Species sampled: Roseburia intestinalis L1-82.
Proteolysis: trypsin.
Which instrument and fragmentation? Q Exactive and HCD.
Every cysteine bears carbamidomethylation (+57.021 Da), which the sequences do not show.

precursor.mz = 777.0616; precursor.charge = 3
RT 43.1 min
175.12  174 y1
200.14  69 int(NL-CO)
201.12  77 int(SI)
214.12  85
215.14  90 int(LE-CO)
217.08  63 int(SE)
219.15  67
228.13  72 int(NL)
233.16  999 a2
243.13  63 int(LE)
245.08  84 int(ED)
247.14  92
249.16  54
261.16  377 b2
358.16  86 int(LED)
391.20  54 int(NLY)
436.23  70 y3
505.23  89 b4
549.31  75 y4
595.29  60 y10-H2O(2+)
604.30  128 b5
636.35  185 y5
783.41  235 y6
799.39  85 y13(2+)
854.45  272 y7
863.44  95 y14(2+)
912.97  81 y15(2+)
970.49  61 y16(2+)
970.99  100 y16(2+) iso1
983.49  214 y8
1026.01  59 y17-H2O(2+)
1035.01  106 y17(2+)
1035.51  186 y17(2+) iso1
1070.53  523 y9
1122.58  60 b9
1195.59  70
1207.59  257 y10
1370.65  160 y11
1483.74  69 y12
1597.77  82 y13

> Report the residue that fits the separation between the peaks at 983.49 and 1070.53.
The observed gap, 87.04, agrees with the residue mass of serine (S), 87.03.

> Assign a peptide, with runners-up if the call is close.
FLEDVKNLYHSEAFSINFR
ID confidence: firm, 99%

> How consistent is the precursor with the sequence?
+3.9 ppm, based on a calculated m/z of 777.0586.

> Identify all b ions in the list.
b2, b4, b5 and b9.

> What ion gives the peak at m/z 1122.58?
That peak, m/z 1122.58, is b9: the first 9 residues (FLEDVKNLY), charge 1+.